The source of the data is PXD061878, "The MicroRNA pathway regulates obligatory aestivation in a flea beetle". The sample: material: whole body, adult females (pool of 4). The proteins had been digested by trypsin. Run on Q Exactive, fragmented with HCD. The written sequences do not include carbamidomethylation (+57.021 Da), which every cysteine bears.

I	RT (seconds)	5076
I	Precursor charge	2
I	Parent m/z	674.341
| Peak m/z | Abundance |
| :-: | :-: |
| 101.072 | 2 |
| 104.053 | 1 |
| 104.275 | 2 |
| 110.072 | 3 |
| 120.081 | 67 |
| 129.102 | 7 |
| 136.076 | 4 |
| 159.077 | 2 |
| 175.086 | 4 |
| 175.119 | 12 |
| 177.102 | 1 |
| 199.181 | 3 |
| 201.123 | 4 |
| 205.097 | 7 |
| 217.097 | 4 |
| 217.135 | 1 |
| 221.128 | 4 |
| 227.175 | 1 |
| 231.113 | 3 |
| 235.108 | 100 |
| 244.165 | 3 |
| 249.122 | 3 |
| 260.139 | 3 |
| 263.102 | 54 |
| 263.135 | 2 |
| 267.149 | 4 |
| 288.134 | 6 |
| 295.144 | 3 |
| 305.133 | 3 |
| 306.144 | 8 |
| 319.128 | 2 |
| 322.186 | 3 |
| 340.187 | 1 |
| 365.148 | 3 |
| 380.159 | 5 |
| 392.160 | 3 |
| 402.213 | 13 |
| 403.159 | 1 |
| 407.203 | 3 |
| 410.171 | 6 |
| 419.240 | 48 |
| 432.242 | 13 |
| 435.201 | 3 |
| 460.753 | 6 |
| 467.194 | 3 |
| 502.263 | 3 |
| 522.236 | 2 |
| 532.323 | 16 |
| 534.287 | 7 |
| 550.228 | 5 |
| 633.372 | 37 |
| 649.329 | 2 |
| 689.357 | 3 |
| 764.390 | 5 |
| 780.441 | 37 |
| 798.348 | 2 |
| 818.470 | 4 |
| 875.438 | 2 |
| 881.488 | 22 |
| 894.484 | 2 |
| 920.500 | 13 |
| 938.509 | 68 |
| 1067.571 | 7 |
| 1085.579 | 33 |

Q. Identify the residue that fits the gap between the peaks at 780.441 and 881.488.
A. Between the peaks lies a gap of 101.047, matching threonine (T), for which the residue mass is 101.048.

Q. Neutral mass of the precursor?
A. The m/z less the proton mass (1.00728), all multiplied by 2, is 1346.667 Da.

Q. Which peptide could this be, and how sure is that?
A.
* DFFGTFTLPFR (99%)

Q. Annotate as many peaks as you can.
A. {"a2+": 235.108, "y8+": 938.509, "Imm-F": 120.081, "b2+": 263.102, "y3+": 419.240, "y5+": 633.372, "y6+": 780.441, "y9+": 1085.579, "y7+": 881.488, "y4+": 532.323, "y7-H2O++": 432.242, "y8-H2O+": 920.500, "y3-NH3+": 402.213, "y1+": 175.119, "internal-FGT": 306.144, "y9-H2O++": 534.287, "internal-FG": 205.097, "y9-H2O+": 1067.571, "internal-FGT-H2O": 288.134, "b3+": 410.171, "y8-H2O++": 460.753, "b5-H2O+": 550.228, "internal-TF-CO": 221.128, "internal-FF-CO": 267.149, "b3-H2O+": 392.160, "internal-FF": 295.144, "internal-TF-H2O": 231.113, "b4+": 467.194, "y2+": 322.186, "internal-TF": 249.122, "internal-GT": 159.077, "b7-H2O+": 798.348, "internal-FG-CO": 177.102}

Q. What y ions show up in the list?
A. y1, y2, y3, y4, y5, y6, y7, y8 and y9.